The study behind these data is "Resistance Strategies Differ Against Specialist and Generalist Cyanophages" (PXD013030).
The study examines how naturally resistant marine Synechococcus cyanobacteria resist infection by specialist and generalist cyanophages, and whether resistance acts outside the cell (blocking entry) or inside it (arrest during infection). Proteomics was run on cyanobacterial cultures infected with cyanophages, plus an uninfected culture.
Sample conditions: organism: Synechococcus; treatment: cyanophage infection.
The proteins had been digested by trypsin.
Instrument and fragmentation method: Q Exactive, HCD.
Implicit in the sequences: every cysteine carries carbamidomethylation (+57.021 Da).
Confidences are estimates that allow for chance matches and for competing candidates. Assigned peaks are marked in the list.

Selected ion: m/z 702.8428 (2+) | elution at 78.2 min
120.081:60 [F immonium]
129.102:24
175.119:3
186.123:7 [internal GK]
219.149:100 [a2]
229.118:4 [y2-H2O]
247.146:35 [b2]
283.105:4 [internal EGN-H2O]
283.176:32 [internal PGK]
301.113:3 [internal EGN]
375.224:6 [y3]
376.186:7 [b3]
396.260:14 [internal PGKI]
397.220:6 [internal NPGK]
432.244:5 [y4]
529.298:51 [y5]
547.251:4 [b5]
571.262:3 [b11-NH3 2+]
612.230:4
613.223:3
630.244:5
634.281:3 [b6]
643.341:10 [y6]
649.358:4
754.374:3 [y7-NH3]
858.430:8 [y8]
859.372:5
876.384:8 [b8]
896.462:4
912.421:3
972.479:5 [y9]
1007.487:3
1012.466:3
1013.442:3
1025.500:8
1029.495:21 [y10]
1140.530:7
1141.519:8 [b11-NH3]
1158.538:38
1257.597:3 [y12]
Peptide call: FVEGNSQNPGKID
Confidence: 0.99
Modifications: none; Chemical formula: C60H93N17O22; Calculated monoisotopic mass: 1403.6681 Da; Share of listed intensity explained: 78%; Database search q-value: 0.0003